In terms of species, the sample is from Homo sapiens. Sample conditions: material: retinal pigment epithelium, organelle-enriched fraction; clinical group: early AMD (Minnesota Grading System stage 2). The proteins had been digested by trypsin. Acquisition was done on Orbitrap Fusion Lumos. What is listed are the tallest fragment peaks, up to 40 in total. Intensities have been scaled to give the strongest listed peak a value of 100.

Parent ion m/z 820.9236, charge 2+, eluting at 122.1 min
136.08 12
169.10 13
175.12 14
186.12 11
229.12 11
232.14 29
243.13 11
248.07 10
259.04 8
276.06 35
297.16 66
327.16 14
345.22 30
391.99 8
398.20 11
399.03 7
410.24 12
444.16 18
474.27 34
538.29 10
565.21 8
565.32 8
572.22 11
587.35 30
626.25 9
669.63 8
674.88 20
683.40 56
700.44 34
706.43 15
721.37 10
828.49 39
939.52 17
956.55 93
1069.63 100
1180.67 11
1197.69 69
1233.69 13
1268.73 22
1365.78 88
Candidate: DC[Carbamidomethyl]PAQLQQLLELGR
Assignment confidence: 0.99
Modifications: carbamidomethylation on C2
Chemical formula: C69H117N21O23S
Calculated mass: 1639.8352 Da
Precursor mass error: -1.5 ppm
Share of listed intensity explained: 84%
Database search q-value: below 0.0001
Taxon: Homo sapiens
Precursor neutral mass: 1639.833 Da
Residues the ladder does not order: D1-C2
Peak labels:
136.08 12 none
169.10 13 int PA
175.12 14 y1
186.12 11 none
229.12 11 none
232.14 29 y2
243.13 11 int LE
248.07 10 a2
259.04 8 none
276.06 35 b2
297.16 66 int PAQ
327.16 14 none
345.22 30 y3
391.99 8 none
398.20 11 none
399.03 7 none
410.24 12 int PAQL
444.16 18 b4
474.27 34 y4
538.29 10 none
565.21 8 none
565.32 8 none
572.22 11 b5
587.35 30 y5
626.25 9 none
669.63 8 none
674.88 20 y12-NH3 2+
683.40 56 y12 2+
700.44 34 y6
706.43 15 none
721.37 10 none
828.49 39 y7
939.52 17 y8-NH3
956.55 93 y8
1069.63 100 y9
1180.67 11 y10-NH3
1197.69 69 y10
1233.69 13 none
1268.73 22 y11
1365.78 88 y12